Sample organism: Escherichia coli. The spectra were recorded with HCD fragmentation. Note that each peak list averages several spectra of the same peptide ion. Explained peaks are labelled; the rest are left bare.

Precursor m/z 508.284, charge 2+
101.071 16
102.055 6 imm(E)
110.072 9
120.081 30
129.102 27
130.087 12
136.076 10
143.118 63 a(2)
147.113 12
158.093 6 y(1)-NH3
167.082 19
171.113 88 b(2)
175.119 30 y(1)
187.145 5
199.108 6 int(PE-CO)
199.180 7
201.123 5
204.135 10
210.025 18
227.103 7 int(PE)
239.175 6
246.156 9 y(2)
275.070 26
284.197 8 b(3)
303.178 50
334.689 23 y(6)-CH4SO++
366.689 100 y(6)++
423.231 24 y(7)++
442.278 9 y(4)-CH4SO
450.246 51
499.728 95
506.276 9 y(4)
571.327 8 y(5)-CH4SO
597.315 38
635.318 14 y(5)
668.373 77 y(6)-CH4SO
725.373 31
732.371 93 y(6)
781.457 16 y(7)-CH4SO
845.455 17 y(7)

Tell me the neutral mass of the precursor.
Neutral mass: 1014.553 Da; formula: (m/z − 1.00728) × 2.

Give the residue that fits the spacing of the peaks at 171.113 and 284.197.
Peak-to-peak difference 113.084; matches leucine or isoleucine (L/I), residue mass 113.084.

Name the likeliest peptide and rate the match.
AVLPEM[+15.9949]IAR (prob. 0.99)